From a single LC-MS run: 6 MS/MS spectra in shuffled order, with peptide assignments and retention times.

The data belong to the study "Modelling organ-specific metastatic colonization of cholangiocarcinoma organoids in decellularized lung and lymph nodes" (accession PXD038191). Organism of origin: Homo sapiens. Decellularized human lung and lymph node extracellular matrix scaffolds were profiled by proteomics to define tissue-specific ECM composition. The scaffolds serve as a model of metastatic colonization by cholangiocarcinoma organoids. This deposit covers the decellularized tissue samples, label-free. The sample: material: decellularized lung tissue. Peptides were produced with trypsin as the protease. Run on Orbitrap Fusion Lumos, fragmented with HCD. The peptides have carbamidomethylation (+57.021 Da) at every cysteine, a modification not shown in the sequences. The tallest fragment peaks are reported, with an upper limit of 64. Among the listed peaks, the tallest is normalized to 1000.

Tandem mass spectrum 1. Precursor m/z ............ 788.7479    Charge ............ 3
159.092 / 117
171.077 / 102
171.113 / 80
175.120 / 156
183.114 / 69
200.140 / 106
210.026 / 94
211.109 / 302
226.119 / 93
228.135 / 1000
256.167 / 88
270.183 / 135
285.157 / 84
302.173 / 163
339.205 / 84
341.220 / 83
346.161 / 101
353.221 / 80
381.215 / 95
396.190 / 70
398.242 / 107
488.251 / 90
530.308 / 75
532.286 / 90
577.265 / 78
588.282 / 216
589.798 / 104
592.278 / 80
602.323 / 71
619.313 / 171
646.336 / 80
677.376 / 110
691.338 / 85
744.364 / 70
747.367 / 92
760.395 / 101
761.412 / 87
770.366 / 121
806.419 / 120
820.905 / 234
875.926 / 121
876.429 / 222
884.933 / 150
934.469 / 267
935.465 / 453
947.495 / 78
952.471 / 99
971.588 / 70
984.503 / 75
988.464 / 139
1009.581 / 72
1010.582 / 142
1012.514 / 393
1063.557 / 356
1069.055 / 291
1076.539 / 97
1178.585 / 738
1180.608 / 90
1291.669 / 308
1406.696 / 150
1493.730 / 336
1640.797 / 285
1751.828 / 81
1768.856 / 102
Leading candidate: VQIGVVQFSDIN(deam)KEEFQLNR
ID confidence: 0.99
Competing matches: none
Matched peaks:
  175.120 y1
  530.308 y4
  677.376 y5
  806.419 y6
  935.465 y7
  1063.557 y8
  532.286 y8^2
  1178.585 y9
  589.798 y9^2
  1291.669 y10
  646.336 y10^2
  1406.696 y11
  1493.730 y12
  747.367 y12^2
  1640.797 y13
  820.905 y13^2
  1768.856 y14
  884.933 y14^2
  934.469 y15^2
  1012.514 y17^2
  1069.055 y18^2
  228.135 b2
  341.220 b3
  398.242 b4
  1751.828 y14-NH3
  875.926 y14-H2O^2
  211.109 b2-NH3
  381.215 b4-NH3
  200.140 a2
  171.113 int IG
  256.167 int GVV
  270.183 int IGV
  876.429 y14-H2O^2+i
tR = 92.7 min

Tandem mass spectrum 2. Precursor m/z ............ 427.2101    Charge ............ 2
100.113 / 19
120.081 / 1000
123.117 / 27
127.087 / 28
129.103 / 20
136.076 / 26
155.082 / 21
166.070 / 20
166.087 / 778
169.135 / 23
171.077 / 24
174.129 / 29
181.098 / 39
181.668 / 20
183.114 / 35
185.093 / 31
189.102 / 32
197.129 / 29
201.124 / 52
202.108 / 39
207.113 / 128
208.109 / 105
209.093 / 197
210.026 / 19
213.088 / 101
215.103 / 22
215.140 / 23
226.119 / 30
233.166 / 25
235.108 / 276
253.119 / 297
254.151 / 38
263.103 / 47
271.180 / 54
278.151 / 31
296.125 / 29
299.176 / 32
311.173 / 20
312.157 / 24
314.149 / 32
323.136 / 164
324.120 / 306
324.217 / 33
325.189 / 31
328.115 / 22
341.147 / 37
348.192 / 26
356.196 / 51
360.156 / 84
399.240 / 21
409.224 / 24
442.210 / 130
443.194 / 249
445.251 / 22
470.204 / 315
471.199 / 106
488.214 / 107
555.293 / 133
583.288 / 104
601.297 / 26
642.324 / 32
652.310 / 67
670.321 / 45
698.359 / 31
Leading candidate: QPDFISF
ID confidence: 0.98
Competing matches: none
Matched peaks:
  166.087 y1
  253.119 y2
  226.119 b2
  341.147 b3
  488.214 b4
  601.297 b5
  235.108 y2-H2O
  348.192 y3-H2O
  208.109 b2-H2O
  209.093 b2-NH3
  323.136 b3-H2O
  324.120 b3-NH3
  470.204 b4-H2O
  583.288 b5-H2O
  670.321 b6-H2O
  183.114 int IS-H2O
  185.093 int PD-CO
  201.124 int IS
  213.088 int PD
  263.103 int DF
  360.156 int PDF
  120.081 immonium F
tR = 96.9 min

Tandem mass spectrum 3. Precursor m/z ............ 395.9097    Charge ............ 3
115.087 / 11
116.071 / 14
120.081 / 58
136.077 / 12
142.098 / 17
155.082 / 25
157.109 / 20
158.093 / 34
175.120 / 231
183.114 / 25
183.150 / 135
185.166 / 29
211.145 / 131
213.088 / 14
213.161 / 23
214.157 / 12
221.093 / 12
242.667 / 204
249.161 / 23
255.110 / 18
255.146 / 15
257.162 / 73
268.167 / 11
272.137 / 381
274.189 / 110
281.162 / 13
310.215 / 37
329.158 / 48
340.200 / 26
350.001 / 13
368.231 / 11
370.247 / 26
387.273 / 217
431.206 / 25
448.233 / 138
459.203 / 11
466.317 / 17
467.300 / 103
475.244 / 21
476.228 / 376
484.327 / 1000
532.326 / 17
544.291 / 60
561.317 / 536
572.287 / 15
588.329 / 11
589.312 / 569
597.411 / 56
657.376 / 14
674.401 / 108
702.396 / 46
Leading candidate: RN(deam)GFLLPLVR
ID confidence: 0.99
Competing matches: none
Matched peaks:
  175.120 y1
  274.189 y2
  387.273 y3
  484.327 y4
  242.667 y4^2
  597.411 y5
  272.137 b2
  329.158 b3
  476.228 b4
  589.312 b5
  702.396 b6
  157.109 y1-H2O
  158.093 y1-NH3
  257.162 y2-NH3
  370.247 y3-NH3
  466.317 y4-H2O
  467.300 y4-NH3
  255.110 b2-NH3
  459.203 b4-NH3
  572.287 b5-NH3
  448.233 a4
  561.317 a5
  674.401 a6
  183.150 int LP-CO
  185.166 int LV-CO
  211.145 int LP
  213.161 int LV
  310.215 int PLV
  120.081 immonium F
tR = 83.8 min

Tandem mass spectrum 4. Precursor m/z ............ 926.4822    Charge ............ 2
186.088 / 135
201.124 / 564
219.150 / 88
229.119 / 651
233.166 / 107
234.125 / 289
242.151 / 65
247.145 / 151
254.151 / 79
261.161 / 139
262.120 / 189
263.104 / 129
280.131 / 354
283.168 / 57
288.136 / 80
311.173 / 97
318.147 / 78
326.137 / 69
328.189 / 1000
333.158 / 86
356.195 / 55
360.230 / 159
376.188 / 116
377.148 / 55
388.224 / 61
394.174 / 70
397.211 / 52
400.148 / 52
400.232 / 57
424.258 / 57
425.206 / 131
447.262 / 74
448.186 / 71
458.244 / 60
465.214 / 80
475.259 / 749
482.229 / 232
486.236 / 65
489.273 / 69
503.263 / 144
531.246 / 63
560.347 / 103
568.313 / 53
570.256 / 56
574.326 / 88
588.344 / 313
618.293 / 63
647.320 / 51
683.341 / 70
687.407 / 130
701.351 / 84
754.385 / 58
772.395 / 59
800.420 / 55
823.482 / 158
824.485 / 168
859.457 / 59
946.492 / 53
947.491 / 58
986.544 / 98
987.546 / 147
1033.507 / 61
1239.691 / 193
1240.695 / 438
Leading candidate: DIVFLVDGSSALGLANFN
ID confidence: 0.99
Competing matches: none
Matched peaks:
  280.131 y2
  394.174 y3
  465.214 y4
  229.119 b2
  328.189 b3
  475.259 b4
  588.344 b5
  687.407 b6
  859.457 b8
  946.492 b9
  262.120 y2-H2O
  263.104 y2-NH3
  377.148 y3-NH3
  448.186 y4-NH3
  618.293 y6-NH3
  201.124 a2
  447.262 a4
  560.347 a5
  186.088 int AN
  219.150 int VF-CO
  233.166 int FL-CO
  242.151 int ALG
  247.145 int VF
  261.161 int FL
  333.158 int ANF
  356.195 int GLAN
  360.230 int IVF
  947.491 b9+i
tR = 113.6 min

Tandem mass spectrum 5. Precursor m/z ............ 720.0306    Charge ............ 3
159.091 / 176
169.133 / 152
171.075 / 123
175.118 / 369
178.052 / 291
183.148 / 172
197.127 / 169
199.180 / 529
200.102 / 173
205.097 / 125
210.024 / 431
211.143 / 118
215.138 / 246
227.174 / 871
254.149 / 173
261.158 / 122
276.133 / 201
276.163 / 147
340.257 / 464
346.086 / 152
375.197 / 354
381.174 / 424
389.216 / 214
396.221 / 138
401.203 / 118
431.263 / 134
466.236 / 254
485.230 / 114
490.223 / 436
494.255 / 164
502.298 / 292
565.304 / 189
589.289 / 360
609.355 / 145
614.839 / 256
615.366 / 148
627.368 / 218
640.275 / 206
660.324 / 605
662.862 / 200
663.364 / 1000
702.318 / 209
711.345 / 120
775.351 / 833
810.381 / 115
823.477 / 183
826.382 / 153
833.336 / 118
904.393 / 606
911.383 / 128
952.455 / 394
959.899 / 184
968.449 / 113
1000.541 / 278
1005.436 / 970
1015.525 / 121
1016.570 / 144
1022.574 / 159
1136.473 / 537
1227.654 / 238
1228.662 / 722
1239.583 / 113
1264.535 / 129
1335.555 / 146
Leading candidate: ILLQ(deam)GTPVAQMTEDAVDAER
ID confidence: 0.95
Competing matches: none
Matched peaks:
  175.118 y1
  375.197 y3
  490.223 y4
  589.289 y5
  660.324 y6
  775.351 y7
  904.393 y8
  1005.436 y9
  1136.473 y10
  1264.535 y11
  1335.555 y12
  227.174 b2
  340.257 b3
  627.368 b6
  823.477 b8
  1022.574 b10
  609.355 b6-H2O
  199.180 a2
  169.133 int PV-CO
  197.127 int PV
  200.102 int AQ
  396.221 int PVAQ
  401.203 int LQ(deam)GT
tR = 95.9 min

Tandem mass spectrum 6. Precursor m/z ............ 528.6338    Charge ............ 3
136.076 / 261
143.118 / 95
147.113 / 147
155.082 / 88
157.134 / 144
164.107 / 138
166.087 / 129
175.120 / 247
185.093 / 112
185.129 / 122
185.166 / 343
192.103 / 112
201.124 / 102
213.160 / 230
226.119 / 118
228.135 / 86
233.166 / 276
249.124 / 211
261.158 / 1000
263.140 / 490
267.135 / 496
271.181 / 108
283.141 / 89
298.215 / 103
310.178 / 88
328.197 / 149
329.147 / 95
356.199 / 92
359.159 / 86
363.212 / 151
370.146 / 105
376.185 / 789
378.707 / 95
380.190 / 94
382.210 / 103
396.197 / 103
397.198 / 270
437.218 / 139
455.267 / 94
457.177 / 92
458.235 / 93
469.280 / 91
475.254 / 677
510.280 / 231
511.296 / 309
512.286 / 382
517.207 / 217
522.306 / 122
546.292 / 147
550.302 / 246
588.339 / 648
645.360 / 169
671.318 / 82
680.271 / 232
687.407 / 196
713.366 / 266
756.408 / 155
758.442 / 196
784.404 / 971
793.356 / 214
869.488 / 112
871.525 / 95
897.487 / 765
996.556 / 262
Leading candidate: GLQ(deam)HLYALVLVN(deam)NK
ID confidence: 0.85
Competing matches: GLQ(deam)HLYALVLVNN(deam)K (confidence 0.10)
The fragments leave the site open.
Matched peaks (first sequence):
  147.113 y1
  261.158 y2
  376.185 y3
  475.254 y4
  588.339 y5
  687.407 y6
  871.525 y8
  437.218 b4
  550.302 b5
  713.366 b6
  784.404 b7
  897.487 b8
  996.556 b9
  359.159 y3-NH3
  143.118 a2
  522.306 a5
  756.408 a7
  869.488 a8
  157.134 int AL-CO
  185.129 int AL
  185.166 int LV-CO
  213.160 int LV
  329.147 int VN(deam)N
  136.076 immonium Y
tR = 90.5 min